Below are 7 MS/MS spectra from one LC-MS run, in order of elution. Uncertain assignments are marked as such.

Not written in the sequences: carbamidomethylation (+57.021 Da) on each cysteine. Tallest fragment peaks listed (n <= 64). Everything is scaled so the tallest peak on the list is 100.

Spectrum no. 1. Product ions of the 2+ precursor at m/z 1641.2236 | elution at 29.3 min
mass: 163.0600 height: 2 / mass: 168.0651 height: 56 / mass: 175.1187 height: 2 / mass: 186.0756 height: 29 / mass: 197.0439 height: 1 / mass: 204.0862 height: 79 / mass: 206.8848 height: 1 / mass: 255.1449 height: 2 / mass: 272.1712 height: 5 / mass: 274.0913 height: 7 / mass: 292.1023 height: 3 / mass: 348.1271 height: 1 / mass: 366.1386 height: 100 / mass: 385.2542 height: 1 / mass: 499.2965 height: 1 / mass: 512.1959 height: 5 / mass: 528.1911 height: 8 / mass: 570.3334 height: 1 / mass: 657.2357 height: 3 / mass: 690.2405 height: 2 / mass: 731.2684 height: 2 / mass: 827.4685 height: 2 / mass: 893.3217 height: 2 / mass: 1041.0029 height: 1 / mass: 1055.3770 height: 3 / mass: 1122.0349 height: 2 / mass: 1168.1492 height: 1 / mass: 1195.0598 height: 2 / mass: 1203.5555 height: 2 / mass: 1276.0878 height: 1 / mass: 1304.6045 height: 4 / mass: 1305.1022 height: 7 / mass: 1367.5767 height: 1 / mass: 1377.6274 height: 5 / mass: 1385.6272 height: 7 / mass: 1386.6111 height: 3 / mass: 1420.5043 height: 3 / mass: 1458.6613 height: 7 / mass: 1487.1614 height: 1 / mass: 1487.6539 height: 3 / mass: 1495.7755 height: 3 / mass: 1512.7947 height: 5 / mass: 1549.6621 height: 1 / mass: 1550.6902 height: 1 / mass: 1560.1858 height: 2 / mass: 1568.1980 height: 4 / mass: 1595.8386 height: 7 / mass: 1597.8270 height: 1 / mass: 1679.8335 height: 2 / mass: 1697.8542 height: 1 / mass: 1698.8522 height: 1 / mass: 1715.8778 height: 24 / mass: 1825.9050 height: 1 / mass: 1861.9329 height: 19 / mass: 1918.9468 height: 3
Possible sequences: {"ITDIENGSLANIPR with an N-glycan of about 1769 Da, composition not settled": "90%"}
Observed mass: 3280.433 Da
Fragment annotation:
168.07	HexNAc-2H2O oxonium
175.12	y1
186.08	HexNAc-H2O oxonium
204.09	HexNAc oxonium
255.14	y2-NH3
272.17	y2
366.14	HexHexNAc oxonium
385.25	y3
499.30	y4
512.20	HexHexNAcFuc oxonium
528.19	Hex2HexNAc oxonium
570.33	y5
827.47	y8
1041.00	Y3++
1122.03	Y4++
1512.79	Y0
1715.88	Y1
1861.93	Y1+Fuc
1918.95	Y2

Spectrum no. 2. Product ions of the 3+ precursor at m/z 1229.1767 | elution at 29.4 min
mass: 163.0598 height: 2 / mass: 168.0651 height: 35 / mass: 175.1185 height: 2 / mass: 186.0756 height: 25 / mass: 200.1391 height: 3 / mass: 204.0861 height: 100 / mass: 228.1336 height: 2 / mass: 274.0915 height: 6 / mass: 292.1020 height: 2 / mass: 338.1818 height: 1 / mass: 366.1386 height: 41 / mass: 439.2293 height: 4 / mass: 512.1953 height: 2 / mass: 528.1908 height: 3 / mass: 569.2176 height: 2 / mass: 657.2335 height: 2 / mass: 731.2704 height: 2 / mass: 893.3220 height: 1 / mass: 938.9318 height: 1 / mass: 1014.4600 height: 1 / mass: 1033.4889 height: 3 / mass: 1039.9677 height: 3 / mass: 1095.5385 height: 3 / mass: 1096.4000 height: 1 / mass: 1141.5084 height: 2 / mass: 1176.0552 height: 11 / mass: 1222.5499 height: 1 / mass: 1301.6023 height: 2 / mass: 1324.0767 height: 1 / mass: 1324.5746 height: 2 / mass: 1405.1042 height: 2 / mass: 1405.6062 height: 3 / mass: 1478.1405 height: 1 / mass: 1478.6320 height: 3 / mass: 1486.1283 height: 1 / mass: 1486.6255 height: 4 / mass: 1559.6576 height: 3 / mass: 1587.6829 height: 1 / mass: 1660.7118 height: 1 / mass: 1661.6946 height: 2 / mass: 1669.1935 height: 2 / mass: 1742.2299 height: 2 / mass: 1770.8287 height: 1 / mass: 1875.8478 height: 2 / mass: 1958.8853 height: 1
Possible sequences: {"NIETFTCDTQNITYR with an N-glycan of about 1810 Da, composition not settled": "90%"}
Observed mass: 3684.508 Da
Fragment annotation:
168.07	HexNAc-2H2O oxonium
175.12	y1
186.08	HexNAc-H2O oxonium
200.14	a2
204.09	HexNAc oxonium
228.13	b2
338.18	y2
366.14	HexHexNAc oxonium
439.23	y3
512.20	HexHexNAcFuc oxonium
528.19	Hex2HexNAc oxonium
1039.97	Y1++
1141.51	Y2++
1222.55	Y3++
1875.85	Y0

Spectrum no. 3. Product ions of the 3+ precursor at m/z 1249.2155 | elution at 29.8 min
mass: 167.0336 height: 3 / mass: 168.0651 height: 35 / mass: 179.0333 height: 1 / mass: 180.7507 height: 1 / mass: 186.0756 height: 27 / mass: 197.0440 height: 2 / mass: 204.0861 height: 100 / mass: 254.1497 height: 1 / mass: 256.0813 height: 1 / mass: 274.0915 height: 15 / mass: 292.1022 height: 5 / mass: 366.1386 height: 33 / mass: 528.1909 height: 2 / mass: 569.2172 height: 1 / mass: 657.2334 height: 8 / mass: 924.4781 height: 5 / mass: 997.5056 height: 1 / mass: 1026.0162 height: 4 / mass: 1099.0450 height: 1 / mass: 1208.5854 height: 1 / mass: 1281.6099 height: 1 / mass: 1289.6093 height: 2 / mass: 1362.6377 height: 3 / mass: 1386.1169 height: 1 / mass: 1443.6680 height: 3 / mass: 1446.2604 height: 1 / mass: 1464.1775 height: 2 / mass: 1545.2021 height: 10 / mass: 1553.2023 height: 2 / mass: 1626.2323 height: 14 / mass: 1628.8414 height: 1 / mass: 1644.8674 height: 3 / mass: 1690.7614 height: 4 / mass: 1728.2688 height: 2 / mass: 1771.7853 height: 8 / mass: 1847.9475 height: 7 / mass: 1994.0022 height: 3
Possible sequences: unidentified
Observed mass: 3744.625 Da

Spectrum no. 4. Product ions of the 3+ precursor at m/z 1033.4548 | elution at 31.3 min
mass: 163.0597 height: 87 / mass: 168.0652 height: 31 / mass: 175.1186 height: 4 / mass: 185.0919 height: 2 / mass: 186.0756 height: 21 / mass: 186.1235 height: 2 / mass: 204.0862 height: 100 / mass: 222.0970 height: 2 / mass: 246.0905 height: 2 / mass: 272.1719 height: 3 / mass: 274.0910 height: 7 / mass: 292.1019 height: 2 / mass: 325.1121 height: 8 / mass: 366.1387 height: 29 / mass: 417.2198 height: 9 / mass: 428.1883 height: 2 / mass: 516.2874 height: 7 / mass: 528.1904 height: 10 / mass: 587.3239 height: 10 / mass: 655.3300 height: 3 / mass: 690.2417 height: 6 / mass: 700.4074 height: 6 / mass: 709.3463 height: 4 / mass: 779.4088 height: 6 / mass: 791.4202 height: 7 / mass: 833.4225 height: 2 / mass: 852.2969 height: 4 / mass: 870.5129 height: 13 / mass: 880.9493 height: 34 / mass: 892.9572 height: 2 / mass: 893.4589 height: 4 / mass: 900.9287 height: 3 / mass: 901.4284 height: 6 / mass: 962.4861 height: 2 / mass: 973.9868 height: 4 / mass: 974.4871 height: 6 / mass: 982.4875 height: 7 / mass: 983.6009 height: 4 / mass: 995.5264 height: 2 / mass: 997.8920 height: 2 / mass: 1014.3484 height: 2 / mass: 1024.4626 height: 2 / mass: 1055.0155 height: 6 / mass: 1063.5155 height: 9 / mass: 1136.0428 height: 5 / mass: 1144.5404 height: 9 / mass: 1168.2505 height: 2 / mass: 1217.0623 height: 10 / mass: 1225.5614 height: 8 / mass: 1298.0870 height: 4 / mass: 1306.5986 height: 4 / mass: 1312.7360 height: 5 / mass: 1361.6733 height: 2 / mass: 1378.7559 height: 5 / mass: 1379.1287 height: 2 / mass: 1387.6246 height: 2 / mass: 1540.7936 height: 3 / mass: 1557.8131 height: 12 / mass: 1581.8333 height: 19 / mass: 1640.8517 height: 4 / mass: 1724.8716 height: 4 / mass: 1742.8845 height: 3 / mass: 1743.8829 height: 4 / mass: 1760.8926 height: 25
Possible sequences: {"NMSNQLGLLAVNQR, glycosylated (about 1541 Da of glycan, composition uncertain)": "90%"}
Observed mass: 3097.343 Da
Fragment annotation:
168.07	HexNAc-2H2O oxonium
175.12	y1
186.08	HexNAc-H2O oxonium
204.09	HexNAc oxonium
246.09	b2
366.14	HexHexNAc oxonium
417.22	y3
516.29	y4
528.19	Hex2HexNAc oxonium
587.32	y5
655.33	Y2+++
700.41	y6
709.35	Y3+++
779.41	Y0++
870.51	y8
880.95	Y1++
982.49	Y2++
983.60	y9
1063.52	Y3++
1144.54	Y4++
1225.56	Y5++
1312.74	y12
1557.81	Y0
1760.89	Y1

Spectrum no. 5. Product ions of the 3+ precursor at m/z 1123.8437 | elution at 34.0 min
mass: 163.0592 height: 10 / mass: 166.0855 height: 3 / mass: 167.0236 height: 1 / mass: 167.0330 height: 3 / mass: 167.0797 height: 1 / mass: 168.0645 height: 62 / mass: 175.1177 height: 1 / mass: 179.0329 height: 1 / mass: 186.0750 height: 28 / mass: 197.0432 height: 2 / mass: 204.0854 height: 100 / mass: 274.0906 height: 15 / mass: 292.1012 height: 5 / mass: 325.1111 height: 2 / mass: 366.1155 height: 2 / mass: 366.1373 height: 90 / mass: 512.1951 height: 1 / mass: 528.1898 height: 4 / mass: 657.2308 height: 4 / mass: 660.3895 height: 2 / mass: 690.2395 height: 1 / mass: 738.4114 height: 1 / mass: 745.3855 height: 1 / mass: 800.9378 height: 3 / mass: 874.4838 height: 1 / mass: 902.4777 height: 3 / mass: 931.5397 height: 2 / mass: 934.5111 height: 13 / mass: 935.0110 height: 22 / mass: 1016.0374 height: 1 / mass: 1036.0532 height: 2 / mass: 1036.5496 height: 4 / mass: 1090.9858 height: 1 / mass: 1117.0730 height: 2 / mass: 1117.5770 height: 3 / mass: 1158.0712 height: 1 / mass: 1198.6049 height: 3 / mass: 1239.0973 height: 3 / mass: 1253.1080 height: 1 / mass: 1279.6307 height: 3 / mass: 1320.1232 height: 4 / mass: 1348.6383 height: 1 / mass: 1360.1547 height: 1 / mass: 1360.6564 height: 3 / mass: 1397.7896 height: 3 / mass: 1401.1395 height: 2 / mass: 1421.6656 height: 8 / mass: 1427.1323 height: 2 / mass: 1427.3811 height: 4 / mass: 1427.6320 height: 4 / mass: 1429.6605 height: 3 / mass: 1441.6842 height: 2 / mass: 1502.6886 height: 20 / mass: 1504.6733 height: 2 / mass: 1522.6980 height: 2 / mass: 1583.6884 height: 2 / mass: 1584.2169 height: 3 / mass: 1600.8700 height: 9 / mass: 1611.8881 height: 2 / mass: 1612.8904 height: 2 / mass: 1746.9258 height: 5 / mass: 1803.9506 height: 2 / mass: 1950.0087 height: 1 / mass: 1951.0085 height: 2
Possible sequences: not identified
Observed mass: 3368.509 Da

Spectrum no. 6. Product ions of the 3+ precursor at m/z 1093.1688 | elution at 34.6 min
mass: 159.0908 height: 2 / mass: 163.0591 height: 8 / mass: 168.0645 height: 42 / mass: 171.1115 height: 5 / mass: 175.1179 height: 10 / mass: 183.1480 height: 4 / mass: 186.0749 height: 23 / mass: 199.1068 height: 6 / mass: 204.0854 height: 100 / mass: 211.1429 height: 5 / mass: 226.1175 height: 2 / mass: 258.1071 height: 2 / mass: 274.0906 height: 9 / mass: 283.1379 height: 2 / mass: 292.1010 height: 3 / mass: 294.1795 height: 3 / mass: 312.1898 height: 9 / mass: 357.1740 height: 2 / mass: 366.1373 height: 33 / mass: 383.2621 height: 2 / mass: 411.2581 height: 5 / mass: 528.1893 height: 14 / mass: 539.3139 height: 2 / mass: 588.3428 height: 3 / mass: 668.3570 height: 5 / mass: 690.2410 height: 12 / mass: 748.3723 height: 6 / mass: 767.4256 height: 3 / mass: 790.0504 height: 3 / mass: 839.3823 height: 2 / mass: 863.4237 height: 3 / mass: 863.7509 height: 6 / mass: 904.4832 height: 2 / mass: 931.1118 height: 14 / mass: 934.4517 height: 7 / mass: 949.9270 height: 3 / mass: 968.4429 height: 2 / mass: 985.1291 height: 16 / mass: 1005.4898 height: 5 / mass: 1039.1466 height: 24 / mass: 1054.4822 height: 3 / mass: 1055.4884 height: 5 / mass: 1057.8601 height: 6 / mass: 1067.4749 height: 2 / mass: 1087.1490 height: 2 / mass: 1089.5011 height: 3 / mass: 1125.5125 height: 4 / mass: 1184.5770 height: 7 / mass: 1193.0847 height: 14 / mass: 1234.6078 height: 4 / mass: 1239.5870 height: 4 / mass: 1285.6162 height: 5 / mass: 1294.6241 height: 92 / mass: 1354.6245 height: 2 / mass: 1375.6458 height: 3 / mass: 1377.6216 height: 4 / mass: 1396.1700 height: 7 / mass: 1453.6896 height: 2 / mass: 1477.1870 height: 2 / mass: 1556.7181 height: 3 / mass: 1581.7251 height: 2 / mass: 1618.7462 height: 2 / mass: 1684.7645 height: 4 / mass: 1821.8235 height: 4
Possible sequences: {"TPLVQEVHQNFSAWCSQVVR, glycosylated (about 892 Da of glycan, composition uncertain)": "90%"}
Observed mass: 3276.485 Da
Fragment annotation:
159.09	imm W
168.06	HexNAc-2H2O oxonium
171.11	a2
175.12	y1
183.15	internal PL-CO
186.07	HexNAc-H2O oxonium
199.11	b2
204.09	HexNAc oxonium
211.14	internal PL
258.11	internal QE
294.18	b3-H2O
312.19	b3
357.17	internal VQE
366.14	HexHexNAc oxonium
383.26	a4
411.26	b4
528.19	Hex2HexNAc oxonium
539.31	b5
588.34	y5
668.36	b6
748.37	y6
767.43	b7
863.42	Y1+++
863.75	Y1+++ iso1
904.48	b8
931.11	Y2+++
934.45	y7
985.13	Y3+++
1005.49	y8
1039.15	Y4+++
1193.08	Y0++
1239.59	y10
1294.62	Y1++
1396.17	Y2++
1477.19	Y3++
1618.75	y13

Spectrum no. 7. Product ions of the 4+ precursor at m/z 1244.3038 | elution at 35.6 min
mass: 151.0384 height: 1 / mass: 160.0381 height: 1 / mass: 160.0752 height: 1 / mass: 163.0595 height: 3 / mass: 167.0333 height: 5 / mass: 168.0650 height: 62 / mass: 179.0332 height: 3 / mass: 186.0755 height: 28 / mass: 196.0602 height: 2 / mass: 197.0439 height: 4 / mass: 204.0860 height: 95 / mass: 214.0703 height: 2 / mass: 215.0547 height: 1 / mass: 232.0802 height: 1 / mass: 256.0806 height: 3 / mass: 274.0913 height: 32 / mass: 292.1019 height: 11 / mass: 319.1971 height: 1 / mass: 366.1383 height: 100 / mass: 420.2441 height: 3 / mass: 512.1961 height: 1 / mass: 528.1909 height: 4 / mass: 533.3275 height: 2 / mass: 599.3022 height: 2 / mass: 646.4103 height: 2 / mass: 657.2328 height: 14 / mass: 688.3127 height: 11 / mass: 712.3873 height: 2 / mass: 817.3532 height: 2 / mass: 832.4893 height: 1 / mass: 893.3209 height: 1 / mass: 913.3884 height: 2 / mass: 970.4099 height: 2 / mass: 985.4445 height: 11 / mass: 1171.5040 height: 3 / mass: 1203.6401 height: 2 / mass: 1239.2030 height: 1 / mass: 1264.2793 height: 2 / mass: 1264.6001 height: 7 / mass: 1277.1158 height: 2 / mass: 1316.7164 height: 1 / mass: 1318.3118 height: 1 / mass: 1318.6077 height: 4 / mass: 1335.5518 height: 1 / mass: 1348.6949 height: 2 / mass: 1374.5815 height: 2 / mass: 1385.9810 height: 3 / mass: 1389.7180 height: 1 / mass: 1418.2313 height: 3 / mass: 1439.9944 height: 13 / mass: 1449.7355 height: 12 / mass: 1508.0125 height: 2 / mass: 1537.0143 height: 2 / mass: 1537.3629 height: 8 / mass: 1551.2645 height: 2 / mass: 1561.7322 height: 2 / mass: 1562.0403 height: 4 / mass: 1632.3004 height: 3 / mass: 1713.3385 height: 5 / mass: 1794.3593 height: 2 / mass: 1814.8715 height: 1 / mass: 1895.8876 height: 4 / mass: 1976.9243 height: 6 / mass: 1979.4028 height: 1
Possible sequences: {"M(ox)VSHHNLTTGATLINEQWLLTTAK with an N-glycan of about 2279 Da, composition not settled": "90%"}
Observed mass: 4973.186 Da
Fragment annotation:
168.07	HexNAc-2H2O oxonium
186.08	HexNAc-H2O oxonium
204.09	HexNAc oxonium
274.09	NeuAc-H2O oxonium
292.10	NeuAc oxonium
319.20	y3
366.14	HexHexNAc oxonium
420.24	y4
528.19	Hex2HexNAc oxonium
533.33	y5
646.41	y6
657.23	HexHexNAcNeuAc oxonium
832.49	y7
1203.64	y10
1316.72	y11
1449.74	Y1++
1551.26	Y2++
1632.30	Y3++
1713.34	Y4++
1794.36	Y5++

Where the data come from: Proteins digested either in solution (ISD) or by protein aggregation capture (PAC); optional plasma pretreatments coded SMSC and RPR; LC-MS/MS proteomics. Digested with trypsin. Fragmentation was done with HCD.